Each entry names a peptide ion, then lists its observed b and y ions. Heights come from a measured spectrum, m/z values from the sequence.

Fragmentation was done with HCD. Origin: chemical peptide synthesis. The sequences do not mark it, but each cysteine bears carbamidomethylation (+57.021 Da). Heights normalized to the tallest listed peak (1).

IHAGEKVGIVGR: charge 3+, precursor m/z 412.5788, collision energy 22
735.415=0.01 (b7)
728.478=0.01 (y7)
636.346=0.06 (b6)
600.383=0.08 (y6)
561.823=0.10 (y11++)
508.251=0.03 (b5)
502.798=0.01 (b10++)
501.314=0.33 (y5)
493.293=1.00 (y10++)
457.775=0.13 (y9++)
453.264=0.02 (b9++)
444.293=0.03 (y4)
429.264=0.01 (y8++)
396.722=0.02 (b8++)
379.209=0.01 (b4)
368.211=0.09 (b7++)
364.742=0.03 (y7++)
331.209=0.09 (y3)
322.187=0.06 (b3)
318.677=0.02 (b6++)
300.695=0.04 (y6++)
251.150=0.30 (b2)
232.140=0.02 (y2)
222.650=0.01 (y4++)
175.119=0.01 (y1)

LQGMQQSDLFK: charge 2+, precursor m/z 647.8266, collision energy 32
1181.562=0.02 (y10)
1053.503=1.00 (y9)
996.482=0.12 (y8)
888.388=0.02 (b8)
865.441=0.21 (y7)
737.383=0.19 (y6)
609.324=0.24 (y5)
591.285=0.06 (y10++)
558.270=0.02 (b5)
527.255=0.01 (y9++)
522.292=0.09 (y4)
433.224=0.02 (y7++)
430.212=0.03 (b4)
407.265=0.14 (y3)
299.171=0.28 (b3)
294.181=0.22 (y2)
242.150=0.45 (b2)
147.113=0.23 (y1)

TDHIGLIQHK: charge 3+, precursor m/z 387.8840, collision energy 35
808.504=0.15 (y7)
695.420=0.48 (y6)
637.330=0.47 (b6)
530.799=0.06 (y9++)
525.314=0.48 (y4)
524.246=0.93 (b5)
473.285=0.07 (y8++)
467.225=0.18 (b4)
412.230=0.32 (y3)
354.141=0.79 (b3)
319.703=0.06 (y5++)
284.172=1.00 (y2)
263.161=0.15 (y4++)
217.082=0.07 (b2)
147.113=0.39 (y1)
142.589=0.04 (y2++)